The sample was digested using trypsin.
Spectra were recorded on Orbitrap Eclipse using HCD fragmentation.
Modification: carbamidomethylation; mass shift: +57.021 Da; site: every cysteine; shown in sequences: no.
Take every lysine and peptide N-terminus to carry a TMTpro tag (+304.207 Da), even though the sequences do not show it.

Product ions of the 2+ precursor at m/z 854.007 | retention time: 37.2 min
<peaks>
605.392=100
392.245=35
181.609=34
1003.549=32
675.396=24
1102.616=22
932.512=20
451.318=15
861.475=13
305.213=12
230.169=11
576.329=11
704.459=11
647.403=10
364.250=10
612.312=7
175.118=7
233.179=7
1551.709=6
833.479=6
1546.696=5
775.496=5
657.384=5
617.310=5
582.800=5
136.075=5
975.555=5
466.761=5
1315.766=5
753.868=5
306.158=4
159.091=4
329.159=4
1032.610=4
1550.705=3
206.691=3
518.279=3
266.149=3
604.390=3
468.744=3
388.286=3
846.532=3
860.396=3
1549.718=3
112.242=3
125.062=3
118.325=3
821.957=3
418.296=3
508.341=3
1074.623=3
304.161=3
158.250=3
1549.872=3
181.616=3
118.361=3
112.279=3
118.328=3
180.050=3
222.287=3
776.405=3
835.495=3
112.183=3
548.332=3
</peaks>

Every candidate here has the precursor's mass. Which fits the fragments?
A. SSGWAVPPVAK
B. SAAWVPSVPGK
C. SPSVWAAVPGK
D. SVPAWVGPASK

Choice C, SPSVWAAVPGK. Looking at matched b and y ions, we get 3 for A, 8 for B, 15 for C and 3 for D.

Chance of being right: 0.99
Assignments:
y1+: 451.318
y2+: 508.341
y3+: 605.392
y4+: 704.459
y5+: 775.496
y6+: 846.532
y7+: 1032.610
y10+: 1315.766
b1+: 392.245
b3+: 576.329
b4+: 675.396
b5+: 861.475
b6+: 932.512
b7+: 1003.549
b8+: 1102.616
b4-H2O+: 657.384
a1+: 364.250
a3+: 548.332
a4+: 647.403
a5+: 833.479
a7+: 975.555
a8+: 1074.623
internal WAA: 329.159
internal PSVWAA: 612.312
imm(W): 159.091
intact tag: 305.213